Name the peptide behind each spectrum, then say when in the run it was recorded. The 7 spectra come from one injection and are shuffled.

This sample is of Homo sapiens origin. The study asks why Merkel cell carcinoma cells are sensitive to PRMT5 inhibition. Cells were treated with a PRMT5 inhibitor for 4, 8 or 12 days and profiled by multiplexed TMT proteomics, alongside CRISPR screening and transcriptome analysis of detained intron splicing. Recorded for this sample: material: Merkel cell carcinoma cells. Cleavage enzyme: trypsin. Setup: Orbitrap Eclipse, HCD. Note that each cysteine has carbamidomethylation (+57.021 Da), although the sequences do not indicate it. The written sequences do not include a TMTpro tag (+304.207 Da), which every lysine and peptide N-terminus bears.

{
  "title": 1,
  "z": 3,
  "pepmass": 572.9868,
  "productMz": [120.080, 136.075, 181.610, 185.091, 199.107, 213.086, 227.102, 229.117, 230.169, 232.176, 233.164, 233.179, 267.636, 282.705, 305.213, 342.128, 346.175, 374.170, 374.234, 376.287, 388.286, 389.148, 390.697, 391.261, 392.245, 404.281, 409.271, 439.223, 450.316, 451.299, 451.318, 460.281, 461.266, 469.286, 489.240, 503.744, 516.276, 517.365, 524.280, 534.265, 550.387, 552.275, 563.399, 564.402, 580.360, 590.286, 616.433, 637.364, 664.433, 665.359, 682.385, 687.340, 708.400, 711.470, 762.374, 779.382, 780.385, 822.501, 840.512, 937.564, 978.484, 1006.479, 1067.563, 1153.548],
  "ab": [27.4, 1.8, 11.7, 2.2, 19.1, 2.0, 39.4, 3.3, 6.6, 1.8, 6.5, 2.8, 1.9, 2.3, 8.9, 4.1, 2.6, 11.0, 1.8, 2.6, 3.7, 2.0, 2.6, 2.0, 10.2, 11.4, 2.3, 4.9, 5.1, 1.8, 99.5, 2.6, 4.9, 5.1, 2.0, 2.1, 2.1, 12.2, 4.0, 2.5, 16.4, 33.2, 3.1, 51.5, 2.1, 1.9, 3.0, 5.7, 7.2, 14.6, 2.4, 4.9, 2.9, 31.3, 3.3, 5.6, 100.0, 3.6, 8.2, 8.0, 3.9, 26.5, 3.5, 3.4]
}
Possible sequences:
#1 SCLDPEFLK (0.99)
Explained peaks: imm. F = 120.080, internal DP-CO = 185.091, internal PE-CO = 199.107, internal DP = 213.086, internal PE = 227.102, internal LD = 229.117, y2 2+ = 282.705, tag ion = 305.213, internal DPE = 342.128, internal PEF = 374.170, internal CLD = 389.148, b1 = 392.245, y1 = 451.318, y5-H2O 2+ = 460.281, y5 2+ = 469.286, a2 = 524.280, b2-H2O = 534.265, b2 = 552.275, y2 = 564.402, a3 = 637.364, b3 = 665.359, y3 = 711.470, b4-H2O = 762.374, b4 = 780.385, y4-H2O = 822.501, y4 = 840.512, y5 = 937.564, a6 = 978.484, b6 = 1006.479, b7 = 1153.548
Retention time: 41.9 min

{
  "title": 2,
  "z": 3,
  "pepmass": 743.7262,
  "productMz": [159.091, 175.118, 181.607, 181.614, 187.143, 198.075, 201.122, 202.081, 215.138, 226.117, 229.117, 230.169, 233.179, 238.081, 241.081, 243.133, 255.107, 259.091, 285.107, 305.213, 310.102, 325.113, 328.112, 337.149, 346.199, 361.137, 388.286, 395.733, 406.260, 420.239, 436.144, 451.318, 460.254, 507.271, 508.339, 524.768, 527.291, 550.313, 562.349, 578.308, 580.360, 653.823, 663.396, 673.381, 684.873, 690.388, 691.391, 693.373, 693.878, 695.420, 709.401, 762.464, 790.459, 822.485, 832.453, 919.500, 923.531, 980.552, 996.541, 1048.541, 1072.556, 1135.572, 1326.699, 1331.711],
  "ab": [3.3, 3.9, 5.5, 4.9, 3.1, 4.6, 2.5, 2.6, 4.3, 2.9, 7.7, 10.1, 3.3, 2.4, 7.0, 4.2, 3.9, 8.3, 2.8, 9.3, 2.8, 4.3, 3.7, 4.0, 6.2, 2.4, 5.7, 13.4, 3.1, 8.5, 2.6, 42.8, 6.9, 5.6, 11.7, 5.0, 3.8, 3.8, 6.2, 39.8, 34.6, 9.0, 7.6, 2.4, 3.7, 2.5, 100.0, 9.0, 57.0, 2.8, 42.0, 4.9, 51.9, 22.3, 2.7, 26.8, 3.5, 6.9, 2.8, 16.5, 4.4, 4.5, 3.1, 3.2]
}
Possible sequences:
#1 DSALVEESNGTLEEK (0.99)
Explained peaks: internal TL-CO = 187.143, internal VE-CO = 201.122, internal SN = 202.081, internal TL = 215.138, internal VE = 229.117, internal EE-H2O = 241.081, internal LE = 243.133, internal EE = 259.091, tag ion = 305.213, y3-H2O 2+ = 346.199, b1 = 420.239, y1 = 451.318, b2 = 507.271, a3 = 550.313, y2-H2O = 562.349, b3 = 578.308, y2 = 580.360, a4 = 663.396, b4-H2O = 673.381, b4 = 691.391, y3 = 709.401, a5 = 762.464, b5 = 790.459, y4 = 822.485, b6 = 919.500, y5 = 923.531, y6 = 980.552, b7 = 1048.541, b8 = 1135.572
Retention time: 21.8 min

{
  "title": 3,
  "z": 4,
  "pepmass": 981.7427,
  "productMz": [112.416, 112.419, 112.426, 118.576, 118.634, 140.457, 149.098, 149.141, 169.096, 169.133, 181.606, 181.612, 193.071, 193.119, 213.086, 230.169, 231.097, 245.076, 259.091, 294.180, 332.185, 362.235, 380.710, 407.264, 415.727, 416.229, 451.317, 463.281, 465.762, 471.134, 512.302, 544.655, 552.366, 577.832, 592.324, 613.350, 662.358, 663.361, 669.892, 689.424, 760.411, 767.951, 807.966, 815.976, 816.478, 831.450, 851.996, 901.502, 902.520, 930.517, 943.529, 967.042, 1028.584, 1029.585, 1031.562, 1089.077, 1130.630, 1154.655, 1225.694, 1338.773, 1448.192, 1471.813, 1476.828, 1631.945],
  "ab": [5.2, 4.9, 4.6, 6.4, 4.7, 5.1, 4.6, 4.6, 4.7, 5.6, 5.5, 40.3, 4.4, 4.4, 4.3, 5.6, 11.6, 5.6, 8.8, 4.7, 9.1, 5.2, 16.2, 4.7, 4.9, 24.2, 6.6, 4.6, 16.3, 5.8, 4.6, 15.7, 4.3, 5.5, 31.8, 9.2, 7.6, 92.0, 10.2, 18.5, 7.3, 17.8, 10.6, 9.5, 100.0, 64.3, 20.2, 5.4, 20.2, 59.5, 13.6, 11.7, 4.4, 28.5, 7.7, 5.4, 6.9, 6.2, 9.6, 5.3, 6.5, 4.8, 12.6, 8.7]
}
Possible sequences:
#1 GTEAPAVVTEEEDDDEETAPPVIAPRPDHTK (0.99)
Explained peaks: internal AP = 169.096, internal PD = 213.086, internal TE = 231.097, internal ED = 245.076, internal EE = 259.091, internal PPV = 294.180, b1 = 362.235, internal PPVI = 407.264, y1 = 451.317, b2 = 463.281, y11 3+ = 512.302, y12 3+ = 544.655, y2 = 552.366, y7 2+ = 577.832, b3 = 592.324, y8 2+ = 613.350, b4 = 663.361, y9 2+ = 669.892, y3 = 689.424, b5 = 760.411, y11 2+ = 767.951, y12-NH3 2+ = 807.966, y12 2+ = 816.478, b6 = 831.450, y13 2+ = 851.996, y5 = 901.502, y14 2+ = 902.520, b7 = 930.517, y15 2+ = 967.042, b8 = 1029.585, y16 2+ = 1031.562, y17 2+ = 1089.077, b9 = 1130.630, y7 = 1154.655, y8 = 1225.694, y9 = 1338.773, y23 2+ = 1448.192, y12 = 1631.945
Retention time: 25.5 min

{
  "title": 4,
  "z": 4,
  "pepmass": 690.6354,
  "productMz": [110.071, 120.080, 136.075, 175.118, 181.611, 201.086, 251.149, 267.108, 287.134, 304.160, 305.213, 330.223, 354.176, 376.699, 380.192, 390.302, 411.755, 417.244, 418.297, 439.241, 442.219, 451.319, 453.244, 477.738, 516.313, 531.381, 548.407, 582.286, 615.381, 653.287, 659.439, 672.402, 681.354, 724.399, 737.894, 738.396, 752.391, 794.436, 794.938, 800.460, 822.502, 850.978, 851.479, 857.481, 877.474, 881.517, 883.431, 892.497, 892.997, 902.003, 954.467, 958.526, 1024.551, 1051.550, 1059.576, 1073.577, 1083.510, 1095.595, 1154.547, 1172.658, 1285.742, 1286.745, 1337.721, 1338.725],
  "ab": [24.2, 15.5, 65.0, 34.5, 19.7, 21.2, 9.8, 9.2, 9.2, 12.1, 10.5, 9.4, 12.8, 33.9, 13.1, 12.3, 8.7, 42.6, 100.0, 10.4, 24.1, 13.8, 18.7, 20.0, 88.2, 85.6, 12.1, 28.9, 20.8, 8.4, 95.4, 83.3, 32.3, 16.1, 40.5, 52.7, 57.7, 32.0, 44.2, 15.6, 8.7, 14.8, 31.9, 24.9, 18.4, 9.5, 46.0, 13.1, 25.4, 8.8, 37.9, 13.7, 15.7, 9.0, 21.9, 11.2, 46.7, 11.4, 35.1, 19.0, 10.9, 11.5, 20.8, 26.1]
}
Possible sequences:
#1 LLQYSDALEHLLTTGQGVVLER (0.99)
Explained peaks: imm. H = 110.071, imm. Y = 136.075, y1 = 175.118, internal HL = 251.149, internal EH = 267.108, y2-NH3 = 287.134, y2 = 304.160, tag ion = 305.213, internal LEH = 380.192, a1 = 390.302, y3 = 417.244, b1 = 418.297, y4 = 516.313, b2 = 531.381, y5 = 615.381, b3 = 659.439, y6 = 672.402, b10 2+ = 737.894, b10 2+ isotope = 738.396, b11 2+ = 794.436, b11 2+ isotope = 794.938, y7 = 800.460, b4 = 822.502, b12 2+ = 850.978, y8 = 857.481, y9 = 958.526, b6 = 1024.551, y10 = 1059.576, b7 = 1095.595, y11 = 1172.658, y12 = 1285.742, y12 isotope = 1286.745, b9 = 1337.721, b9 isotope = 1338.725
Retention time: 86.1 min

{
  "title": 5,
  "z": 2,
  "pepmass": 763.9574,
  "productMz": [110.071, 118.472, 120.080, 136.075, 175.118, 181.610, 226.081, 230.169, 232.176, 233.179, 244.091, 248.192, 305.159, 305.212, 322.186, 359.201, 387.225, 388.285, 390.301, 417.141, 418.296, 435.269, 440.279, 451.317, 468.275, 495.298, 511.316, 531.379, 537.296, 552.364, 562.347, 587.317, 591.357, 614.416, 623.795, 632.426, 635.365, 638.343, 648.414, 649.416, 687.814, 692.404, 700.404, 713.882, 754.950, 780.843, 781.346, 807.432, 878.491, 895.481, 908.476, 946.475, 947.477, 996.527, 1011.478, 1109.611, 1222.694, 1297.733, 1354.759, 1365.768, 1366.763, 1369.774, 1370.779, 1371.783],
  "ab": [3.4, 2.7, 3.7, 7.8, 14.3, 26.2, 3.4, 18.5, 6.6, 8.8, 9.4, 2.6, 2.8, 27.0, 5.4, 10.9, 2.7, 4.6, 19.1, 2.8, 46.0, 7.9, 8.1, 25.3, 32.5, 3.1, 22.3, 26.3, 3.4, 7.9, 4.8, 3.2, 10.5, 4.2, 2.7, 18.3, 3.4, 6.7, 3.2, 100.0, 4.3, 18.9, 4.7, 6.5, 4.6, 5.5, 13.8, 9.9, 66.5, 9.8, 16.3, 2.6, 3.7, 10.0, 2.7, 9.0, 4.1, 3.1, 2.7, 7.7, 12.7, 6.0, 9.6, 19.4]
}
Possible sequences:
#1 LLTMDPTK (0.99)
Explained peaks: tag ion = 305.212, a1 = 390.301, b1 = 418.296, y1 = 451.317, b2 = 531.379, y2 = 552.364, b3-H2O = 614.416, b3 = 632.426, y3 = 649.416, precursor-H2O 2+ = 754.950, b5 = 878.491, y5 = 895.481, y6 = 996.527, y7 = 1109.611
Retention time: 39.2 min

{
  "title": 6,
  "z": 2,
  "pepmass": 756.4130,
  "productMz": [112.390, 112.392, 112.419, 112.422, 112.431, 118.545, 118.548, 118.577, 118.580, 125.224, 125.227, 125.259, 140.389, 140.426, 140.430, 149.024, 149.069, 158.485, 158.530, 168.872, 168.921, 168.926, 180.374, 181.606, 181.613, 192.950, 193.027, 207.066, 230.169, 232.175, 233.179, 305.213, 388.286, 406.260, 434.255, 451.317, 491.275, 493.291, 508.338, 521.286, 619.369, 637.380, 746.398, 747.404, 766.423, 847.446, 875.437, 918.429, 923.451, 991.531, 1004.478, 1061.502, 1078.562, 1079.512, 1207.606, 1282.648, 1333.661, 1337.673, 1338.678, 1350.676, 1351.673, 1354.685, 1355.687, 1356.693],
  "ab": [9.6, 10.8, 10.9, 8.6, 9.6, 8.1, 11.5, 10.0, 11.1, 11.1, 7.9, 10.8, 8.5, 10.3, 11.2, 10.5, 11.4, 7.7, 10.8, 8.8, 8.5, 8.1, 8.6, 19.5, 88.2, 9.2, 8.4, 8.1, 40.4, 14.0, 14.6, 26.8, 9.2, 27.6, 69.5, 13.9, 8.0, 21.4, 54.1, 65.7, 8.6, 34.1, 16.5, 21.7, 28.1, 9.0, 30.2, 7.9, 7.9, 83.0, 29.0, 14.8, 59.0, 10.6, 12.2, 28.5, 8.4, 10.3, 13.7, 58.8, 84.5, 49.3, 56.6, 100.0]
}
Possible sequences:
#1 ESPQEEGK (0.99)
Explained peaks: tag ion = 305.213, a1 = 406.260, b1 = 434.255, y1 = 451.317, a2 = 493.291, y2 = 508.338, b2 = 521.286, y3-H2O = 619.369, y3 = 637.380, b4 = 746.398, precursor-H2O 2+ = 747.404, y4 = 766.423, a5 = 847.446, b5 = 875.437, y6 = 991.531, b6 = 1004.478, b7 = 1061.502, y7 = 1078.562
Retention time: 7.2 min

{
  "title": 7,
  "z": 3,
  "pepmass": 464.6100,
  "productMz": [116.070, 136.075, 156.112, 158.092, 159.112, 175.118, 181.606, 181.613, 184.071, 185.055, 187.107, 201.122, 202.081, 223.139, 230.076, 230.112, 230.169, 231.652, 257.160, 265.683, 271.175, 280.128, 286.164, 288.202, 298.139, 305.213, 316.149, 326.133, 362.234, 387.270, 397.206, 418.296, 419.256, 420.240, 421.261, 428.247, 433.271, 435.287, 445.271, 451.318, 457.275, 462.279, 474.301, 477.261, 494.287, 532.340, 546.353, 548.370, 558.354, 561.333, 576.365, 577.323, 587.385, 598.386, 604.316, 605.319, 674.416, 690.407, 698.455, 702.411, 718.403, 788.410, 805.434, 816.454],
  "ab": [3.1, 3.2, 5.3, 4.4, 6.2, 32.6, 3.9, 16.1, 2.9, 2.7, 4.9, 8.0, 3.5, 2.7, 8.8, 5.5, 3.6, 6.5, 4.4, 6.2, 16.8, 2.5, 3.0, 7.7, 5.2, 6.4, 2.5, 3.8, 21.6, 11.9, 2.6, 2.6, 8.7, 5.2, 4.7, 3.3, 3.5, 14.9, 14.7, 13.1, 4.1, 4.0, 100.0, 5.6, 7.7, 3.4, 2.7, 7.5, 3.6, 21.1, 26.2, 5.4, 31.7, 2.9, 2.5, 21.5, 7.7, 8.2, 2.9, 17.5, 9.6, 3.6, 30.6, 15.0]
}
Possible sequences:
#1 GTINDISVLR (0.99)
Explained peaks: y1-NH3 = 158.092, internal SV-CO = 159.112, y1 = 175.118, internal SV = 187.107, internal IS = 201.122, internal ND-CO = 202.081, internal ND = 230.076, y2-NH3 = 271.175, y2 = 288.202, internal DIS-H2O = 298.139, tag ion = 305.213, internal DIS = 316.149, b1 = 362.234, y3 = 387.270, a2 = 435.287, b2-H2O = 445.271, y4-NH3 = 457.275, y4 = 474.301, a3 = 548.370, b3-H2O = 558.354, b3 = 576.365, y5 = 587.385, b4 = 690.407, y6 = 702.411, b5-NH3 = 788.410, b5 = 805.434, y7 = 816.454
Retention time: 28.8 min